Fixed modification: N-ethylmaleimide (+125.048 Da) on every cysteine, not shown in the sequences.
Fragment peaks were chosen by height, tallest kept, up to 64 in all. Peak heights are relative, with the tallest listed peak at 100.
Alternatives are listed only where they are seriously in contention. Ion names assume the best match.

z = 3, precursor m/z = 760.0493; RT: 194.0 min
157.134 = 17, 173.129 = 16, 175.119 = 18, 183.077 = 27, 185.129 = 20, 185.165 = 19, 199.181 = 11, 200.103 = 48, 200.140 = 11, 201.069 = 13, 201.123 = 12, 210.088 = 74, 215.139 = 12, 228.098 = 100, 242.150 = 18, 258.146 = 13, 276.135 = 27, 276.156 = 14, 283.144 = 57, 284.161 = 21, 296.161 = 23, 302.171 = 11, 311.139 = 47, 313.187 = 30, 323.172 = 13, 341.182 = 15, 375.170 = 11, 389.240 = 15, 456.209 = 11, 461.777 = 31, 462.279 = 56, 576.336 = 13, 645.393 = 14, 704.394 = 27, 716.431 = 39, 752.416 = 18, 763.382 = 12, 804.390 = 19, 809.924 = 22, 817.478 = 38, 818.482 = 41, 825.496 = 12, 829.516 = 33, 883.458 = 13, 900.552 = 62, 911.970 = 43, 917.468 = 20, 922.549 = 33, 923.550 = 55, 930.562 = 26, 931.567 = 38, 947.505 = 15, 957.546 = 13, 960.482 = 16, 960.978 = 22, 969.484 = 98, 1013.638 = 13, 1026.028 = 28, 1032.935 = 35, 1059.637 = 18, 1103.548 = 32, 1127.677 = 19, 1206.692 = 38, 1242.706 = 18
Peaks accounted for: 276.16 = y2 | 389.24 = y3 | 645.39 = y5 | 716.43 = y6 | 829.52 = y7 | 900.55 = y8 | 1013.64 = y9 | 1127.68 = y10 | 1242.71 = y11 | 752.42 = y13^2 | 809.92 = y14^2 | 883.46 = y15^2 | 911.97 = y16^2 | 969.48 = y17^2 | 1026.03 = y18^2 | 228.10 = b2 | 341.18 = b3 | 456.21 = b4 | 258.15 = y2-H2O | 960.48 = y17-H2O^2 | 960.98 = y17-NH3^2 | 210.09 = b2-H2O | 323.17 = b3-H2O | 200.10 = a2 | 313.19 = a3 | 157.13 = int IA-CO | 173.13 = int SI-CO | 185.13 = int IA | 201.12 = int SI
Proposed sequence: [Delta:H(2)C(2)]-NSIDGFDNFDNIALAQKLEK (85%) or none of these (15%)
Modified residues: an acetaldehyde adduct on the N-terminus; Calculated monoisotopic mass: 2277.1277 Da; Precursor mass error: -0.7 ppm; Organism: Drosophila melanogaster; Observed mass: 2277.126 Da

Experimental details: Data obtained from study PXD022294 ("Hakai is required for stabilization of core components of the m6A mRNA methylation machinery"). Sample origin: Drosophila melanogaster. The sample: strain: S2R+; material: cells; genotype: control knockdown (lacZ dsRNA). The proteins underwent trypsin digestion. The fragmentation method was HCD, and the measurements were made on Q Exactive Plus.